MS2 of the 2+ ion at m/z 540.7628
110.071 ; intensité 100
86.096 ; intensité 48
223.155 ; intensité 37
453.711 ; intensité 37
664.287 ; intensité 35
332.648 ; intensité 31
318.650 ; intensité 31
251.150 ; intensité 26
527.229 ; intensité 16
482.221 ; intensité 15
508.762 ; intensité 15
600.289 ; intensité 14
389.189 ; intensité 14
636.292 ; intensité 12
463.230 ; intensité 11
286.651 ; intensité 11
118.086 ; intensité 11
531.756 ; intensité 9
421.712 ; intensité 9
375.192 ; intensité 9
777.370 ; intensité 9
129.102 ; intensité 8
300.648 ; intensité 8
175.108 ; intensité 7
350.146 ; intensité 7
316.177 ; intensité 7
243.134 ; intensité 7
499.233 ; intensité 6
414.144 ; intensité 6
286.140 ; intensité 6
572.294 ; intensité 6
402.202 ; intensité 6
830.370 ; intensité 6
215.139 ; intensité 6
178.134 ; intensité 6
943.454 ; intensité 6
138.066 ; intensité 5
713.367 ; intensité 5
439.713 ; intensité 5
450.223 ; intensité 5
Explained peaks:
110.07  imm(H)
86.10  imm(L/I)
223.16  a2
453.71  b7(2+)
664.29  b5
332.65  b5(2+)
251.15  b2
527.23  b4
482.22  b8(2+)
508.76  precursor-CH4SO(2+)
600.29  b5-CH4SO
389.19  b6(2+)
636.29  a5
463.23  y8-H2O(2+)
118.09  y1
531.76  precursor-H2O(2+)
777.37  b6
175.11  y2
243.13  internal LE
499.23  a4
414.14  internal M(+15.99)EH
286.14  y3-H2O
830.37  y7
215.14  internal LE-CO
943.45  y8
Ranking:
#1 HIM(+15.99)EHLEGV (near certain, 99%)
Chemical formula: C46H73N13O15S; Calculated monoisotopic mass: 1079.5070 Da; Cleavages seen: 7 of 8; Protein: Multiple coagulation factor deficiency protein 2 (MCFD2, Q8NI22); Location: 51-59; Neutral mass: 1079.511 Da; Order not shown by the fragments: M3-E4

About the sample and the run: Sample source (organism): Homo sapiens. Recorded for this sample: run type: fraction series; strain: SK-N-MC expressing HLA-A*02:01; material: cells; health: Ewing sarcoma; treatment: interferon gamma; dose: 100 IU/mL; time: 24 h; extract: HLA class I peptides (bb7.2 immunoprecipitation); fraction: 7. No protease was used to prepare these peptides. Instrument and fragmentation method: Orbitrap Fusion, HCD.